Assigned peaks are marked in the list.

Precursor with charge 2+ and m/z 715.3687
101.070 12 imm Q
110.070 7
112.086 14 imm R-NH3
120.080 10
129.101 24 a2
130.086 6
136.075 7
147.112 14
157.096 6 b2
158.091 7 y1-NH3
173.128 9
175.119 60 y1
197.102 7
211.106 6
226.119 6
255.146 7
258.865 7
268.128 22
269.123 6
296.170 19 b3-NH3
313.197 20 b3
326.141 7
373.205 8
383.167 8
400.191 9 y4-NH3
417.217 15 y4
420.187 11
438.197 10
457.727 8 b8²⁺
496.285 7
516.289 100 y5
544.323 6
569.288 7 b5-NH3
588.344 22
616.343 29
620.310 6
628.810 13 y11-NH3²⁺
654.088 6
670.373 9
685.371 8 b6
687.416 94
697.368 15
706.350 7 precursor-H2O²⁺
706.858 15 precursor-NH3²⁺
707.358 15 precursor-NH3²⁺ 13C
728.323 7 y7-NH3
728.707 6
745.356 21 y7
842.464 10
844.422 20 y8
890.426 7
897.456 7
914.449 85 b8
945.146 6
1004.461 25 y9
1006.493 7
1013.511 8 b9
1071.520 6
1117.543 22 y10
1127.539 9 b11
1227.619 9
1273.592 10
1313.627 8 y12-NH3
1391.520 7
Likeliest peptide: VGRLC(+57.02)VNDVGGQR
Probability: 99%
Modifications: carbamidomethylation on C5; Elemental formula: C57H100N22O19S; Calculated mass: 1428.7256 Da; Mass error: -1.9 ppm; Precursor neutral mass: 1428.723 Da; Order taken from the database: V1-G2, N7-D8

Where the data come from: Experimental condition: run type: standard. The peptide ions were fragmented by HCD. Origin: chemical peptide synthesis.